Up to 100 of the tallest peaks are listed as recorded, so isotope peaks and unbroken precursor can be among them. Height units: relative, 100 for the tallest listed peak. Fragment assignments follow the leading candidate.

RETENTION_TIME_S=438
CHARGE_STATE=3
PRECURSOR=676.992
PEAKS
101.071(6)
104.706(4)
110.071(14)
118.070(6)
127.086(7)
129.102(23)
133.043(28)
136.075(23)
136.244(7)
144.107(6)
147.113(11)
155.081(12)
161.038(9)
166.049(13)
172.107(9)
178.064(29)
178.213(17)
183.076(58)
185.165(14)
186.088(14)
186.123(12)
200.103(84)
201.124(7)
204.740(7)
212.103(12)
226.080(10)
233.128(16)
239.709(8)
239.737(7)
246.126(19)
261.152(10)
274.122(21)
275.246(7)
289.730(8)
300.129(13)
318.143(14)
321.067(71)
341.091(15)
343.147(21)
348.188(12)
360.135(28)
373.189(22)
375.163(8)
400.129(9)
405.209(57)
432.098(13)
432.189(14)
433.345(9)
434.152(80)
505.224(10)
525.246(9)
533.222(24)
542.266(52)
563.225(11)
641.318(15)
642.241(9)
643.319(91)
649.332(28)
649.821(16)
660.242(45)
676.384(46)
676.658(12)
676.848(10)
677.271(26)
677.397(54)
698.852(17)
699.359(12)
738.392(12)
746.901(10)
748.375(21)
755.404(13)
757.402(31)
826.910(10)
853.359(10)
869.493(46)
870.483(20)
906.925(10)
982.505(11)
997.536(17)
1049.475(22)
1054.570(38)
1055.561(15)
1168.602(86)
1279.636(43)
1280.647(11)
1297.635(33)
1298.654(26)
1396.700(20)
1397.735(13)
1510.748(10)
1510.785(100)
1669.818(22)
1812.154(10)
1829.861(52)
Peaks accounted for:
  643.32 y7
  1168.60 y12
  200.10 b2
  434.15 C[+57.0215]C[+57.0215]L internal
  321.07 C[+57.0215]C[+57.0215] internal
  183.08 b2-NH3
  405.21 y5
  542.27 y6
  1829.86 y17
  869.49 y9
  1279.64 y13-H2O
  1054.57 y11
  1297.64 y13
  133.04 immonium C(cam)
  360.14 b3
  649.33 y13^2
  533.22 C[+57.0215]C[+57.0215]LV internal
  129.10 y1-H2O
  1669.82 y16
  373.19 C[+57.0215]LV internal
  274.12 C[+57.0215]L internal
  1396.70 y14
  246.13 C[+57.0215]L-CO internal
  997.54 y10
  698.85 y14^2
  186.09 GQ internal
  110.07 immonium H
  300.13 NGQ internal
  755.40 y15^2
  348.19 y4
  699.36 y14^2 M+1
  186.12 y2-H2O
  738.39 y8-H2O
  1280.65 y13-H2O M+1
  147.11 y1
  261.15 y3
  746.90 y15-NH3^2
  826.91 y16-NH3^2
  906.93 y17-NH3^2
  172.11 a2
  525.25 y6-NH3
  101.07 immonium Q
Candidate sequences:
  AQC[+57.0215]C[+57.0215]LVENGQILTHGSGGK: toss-up, 55%
  AQC[+57.0215]C[+57.0215]IVENGQILTHGSGGK: toss-up, 40%
The sequence fits with Ile and with Leu.
Observed mass: 2027.954 Da

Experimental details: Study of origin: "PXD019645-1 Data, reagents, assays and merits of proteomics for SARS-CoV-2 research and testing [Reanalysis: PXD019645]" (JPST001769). Digestion protease: trypsin. Measurements were performed with Orbitrap Fusion Lumos as the instrument.